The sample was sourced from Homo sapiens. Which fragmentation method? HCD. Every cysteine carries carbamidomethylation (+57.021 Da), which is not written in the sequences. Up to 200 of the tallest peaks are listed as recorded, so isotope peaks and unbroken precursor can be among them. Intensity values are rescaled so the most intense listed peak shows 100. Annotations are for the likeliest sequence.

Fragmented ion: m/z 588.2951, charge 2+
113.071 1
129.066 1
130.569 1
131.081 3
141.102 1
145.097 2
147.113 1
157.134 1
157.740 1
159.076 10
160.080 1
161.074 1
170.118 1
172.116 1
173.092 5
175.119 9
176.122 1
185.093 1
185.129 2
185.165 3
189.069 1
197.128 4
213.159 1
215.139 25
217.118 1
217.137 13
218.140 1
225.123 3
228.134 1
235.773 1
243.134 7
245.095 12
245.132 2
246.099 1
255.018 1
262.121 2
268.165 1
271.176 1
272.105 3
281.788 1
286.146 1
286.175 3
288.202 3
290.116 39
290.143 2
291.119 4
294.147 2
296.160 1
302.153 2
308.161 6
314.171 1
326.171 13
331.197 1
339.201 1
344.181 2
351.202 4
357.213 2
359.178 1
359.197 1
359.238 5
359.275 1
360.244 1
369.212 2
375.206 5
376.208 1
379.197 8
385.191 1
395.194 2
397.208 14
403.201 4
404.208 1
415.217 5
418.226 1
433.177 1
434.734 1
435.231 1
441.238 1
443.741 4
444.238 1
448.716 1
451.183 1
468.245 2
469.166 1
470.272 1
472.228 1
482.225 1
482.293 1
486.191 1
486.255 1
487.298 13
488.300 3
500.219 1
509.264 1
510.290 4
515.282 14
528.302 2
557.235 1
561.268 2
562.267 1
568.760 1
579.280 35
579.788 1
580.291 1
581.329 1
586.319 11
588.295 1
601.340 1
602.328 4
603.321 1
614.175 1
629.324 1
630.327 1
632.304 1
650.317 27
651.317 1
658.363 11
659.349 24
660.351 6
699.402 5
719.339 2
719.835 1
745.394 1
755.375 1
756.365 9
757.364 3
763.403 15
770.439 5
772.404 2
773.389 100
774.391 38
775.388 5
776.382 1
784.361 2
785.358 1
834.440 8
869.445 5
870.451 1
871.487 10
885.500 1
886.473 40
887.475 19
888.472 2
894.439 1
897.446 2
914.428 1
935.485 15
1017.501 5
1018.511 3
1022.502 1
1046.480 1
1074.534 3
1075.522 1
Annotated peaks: {"175.119": "y1", "288.202": "y2", "359.238": "y3", "487.298": "y4", "602.328": "y5", "659.349": "y6", "773.389": "y7", "886.473": "y8", "443.741": "y8^2", "509.264": "y9^2", "1074.534": "y10", "159.076": "b2", "290.116": "b3", "403.201": "b4", "271.176": "y2-NH3", "470.272": "y4-NH3", "756.365": "y7-NH3", "869.445": "y8-NH3", "435.231": "y8-NH3^2", "272.105": "b3-H2O", "385.191": "b4-H2O", "500.219": "b5-NH3", "557.235": "b6-NH3", "131.081": "a2", "262.121": "a3", "375.206": "a4", "588.295": "precursor^2", "157.134": "internal-AI-CO", "161.074": "internal-GM-CO", "185.129": "internal-AI", "189.069": "internal-GM", "217.137": "internal-MI-CO", "228.134": "internal-IN", "245.132": "internal-MI", "302.153": "internal-GMI", "160.080": "b2+i", "176.122": "y1+i", "218.140": "internal-MI-CO+i", "291.119": "b3+i", "360.244": "y3+i", "376.208": "a4+i", "488.300": "y4+i", "660.351": "y6+i", "757.364": "y7-NH3+i", "774.391": "y7+i", "775.388": "y7+2i", "870.451": "y8-NH3+i", "887.475": "y8+i", "888.472": "y8+2i"}
Possible peptides:
1. TGMINGN(deam)QAIR 0.80
2. TGMIN(deam)GNQAIR 0.15
The site of the modification is ambiguous.
From protein: Bcl-2-like protein 15 (BCL2L15, Q5TBC7) | Precursor neutral mass: 1174.576 Da